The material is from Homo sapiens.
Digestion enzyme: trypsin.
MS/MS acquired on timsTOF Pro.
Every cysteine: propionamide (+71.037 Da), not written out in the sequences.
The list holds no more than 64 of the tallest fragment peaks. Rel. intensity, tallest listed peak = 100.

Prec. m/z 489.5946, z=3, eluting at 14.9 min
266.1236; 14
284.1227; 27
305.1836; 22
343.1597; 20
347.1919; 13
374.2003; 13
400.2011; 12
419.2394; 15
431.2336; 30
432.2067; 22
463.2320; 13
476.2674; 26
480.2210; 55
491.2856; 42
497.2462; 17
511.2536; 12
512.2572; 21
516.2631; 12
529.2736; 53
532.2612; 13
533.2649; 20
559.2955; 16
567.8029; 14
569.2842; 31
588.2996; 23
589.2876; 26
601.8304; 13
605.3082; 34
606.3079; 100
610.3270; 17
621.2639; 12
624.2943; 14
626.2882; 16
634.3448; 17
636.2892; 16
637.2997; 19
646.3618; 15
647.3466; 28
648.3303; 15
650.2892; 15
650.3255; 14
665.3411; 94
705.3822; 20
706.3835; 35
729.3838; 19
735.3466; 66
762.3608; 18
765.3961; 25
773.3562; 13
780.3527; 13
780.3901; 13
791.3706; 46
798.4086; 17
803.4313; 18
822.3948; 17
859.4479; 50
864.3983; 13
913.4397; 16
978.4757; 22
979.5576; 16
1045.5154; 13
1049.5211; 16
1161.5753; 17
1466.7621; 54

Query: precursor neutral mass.
Computed: 1465.762 Da. Method: (m/z − 1.00728) × 3.

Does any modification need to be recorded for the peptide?
Negative.

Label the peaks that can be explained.
y3+ +TGK at 305.1836, y5+ +SV at 491.2856, y6+ +D at 606.3079, y7+ +V at 705.3822, y9+ +GP at 859.4479, b2+ +HQ at 266.1236, b4+ +VD at 480.2210, b6+ +KG at 665.3411, b8++ +PV at 431.2336, b10++ +DS at 532.2612, y6-H2O+ at 588.2996, y6-NH3+ at 589.2876, b10-H2O+ at 1045.5154, precursor+ at 1466.7621, internal QVD at 343.1597

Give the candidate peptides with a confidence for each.
HQVDKGPVDSVTGK (confident, 99%)

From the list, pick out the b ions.
b2, b4, b6, b8 and b10.